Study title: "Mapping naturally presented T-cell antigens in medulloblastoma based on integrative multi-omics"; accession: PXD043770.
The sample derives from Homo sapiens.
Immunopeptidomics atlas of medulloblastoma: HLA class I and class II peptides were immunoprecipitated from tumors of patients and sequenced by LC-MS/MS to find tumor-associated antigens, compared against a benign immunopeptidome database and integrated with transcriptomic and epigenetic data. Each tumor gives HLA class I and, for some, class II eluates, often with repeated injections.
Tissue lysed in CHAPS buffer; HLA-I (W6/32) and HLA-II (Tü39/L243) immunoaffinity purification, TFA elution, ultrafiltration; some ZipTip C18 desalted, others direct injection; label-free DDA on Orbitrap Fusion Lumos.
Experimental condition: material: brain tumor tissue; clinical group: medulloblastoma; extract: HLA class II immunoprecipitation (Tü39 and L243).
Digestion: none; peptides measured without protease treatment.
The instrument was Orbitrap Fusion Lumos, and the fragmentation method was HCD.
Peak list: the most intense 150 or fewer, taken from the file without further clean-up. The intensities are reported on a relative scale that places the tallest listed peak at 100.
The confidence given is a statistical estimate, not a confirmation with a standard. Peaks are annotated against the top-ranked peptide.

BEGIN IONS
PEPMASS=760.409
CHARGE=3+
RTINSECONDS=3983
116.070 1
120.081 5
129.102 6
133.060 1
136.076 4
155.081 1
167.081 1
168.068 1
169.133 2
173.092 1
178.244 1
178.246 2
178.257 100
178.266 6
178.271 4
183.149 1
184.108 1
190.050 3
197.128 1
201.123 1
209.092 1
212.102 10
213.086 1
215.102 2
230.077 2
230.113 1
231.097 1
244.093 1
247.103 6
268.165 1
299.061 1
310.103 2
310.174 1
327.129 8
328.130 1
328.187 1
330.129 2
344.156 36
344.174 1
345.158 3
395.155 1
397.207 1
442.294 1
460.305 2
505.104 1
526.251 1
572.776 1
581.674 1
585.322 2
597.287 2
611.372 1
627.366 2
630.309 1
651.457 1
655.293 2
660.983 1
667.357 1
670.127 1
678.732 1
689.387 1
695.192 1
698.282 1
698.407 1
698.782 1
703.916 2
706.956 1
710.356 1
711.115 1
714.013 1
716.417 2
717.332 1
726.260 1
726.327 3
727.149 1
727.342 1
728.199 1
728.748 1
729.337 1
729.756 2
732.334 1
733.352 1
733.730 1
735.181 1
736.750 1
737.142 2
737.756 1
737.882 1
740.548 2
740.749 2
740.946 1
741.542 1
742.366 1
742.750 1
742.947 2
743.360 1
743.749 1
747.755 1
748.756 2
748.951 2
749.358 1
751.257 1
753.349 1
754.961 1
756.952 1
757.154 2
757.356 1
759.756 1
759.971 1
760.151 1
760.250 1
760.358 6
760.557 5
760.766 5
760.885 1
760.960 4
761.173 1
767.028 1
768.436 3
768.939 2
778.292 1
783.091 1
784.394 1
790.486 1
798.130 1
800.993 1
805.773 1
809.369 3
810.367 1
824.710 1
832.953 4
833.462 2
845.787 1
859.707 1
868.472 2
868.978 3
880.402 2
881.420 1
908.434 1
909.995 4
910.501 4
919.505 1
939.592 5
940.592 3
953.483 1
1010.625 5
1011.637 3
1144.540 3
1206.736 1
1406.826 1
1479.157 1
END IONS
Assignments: y1 133.060, b2 215.102, y2-NH3 230.077, y2 247.103, int. APV 268.165, b3-H2O 310.174, y3-NH3 327.129, y3-NH3 iso1 328.130, b3 328.187, int. AEE 330.129, y3 344.156, y3 iso1 345.158, int. PVAE 397.207, int. PVAEE 526.251, b5 585.322, int. PVAEEE 655.293, b13^2 703.916, b14^2 768.436, b14^2 iso1 768.939, b15^2 832.953, b15^2 iso1 833.462, b16^2 868.472, b16^2 iso1 868.978, b17-H2O^2 909.995, b17-H2O^2 iso1 910.501, b8 939.592, b8 iso1 940.592, b9 1010.625, b9 iso1 1011.637, b11 1206.736, b13 1406.826
Match: [+42.0106]-ATLKEKLIAPVAEEEATVPNN [99%]
Modifications: acetylation on the N-terminus
Calculated mass: 2278.2056 Da
Protein: L-lactate dehydrogenase B chain (LDHB, P07195)
Residues: 2-22
Species: Homo sapiens
Measured neutral mass: 2278.205 Da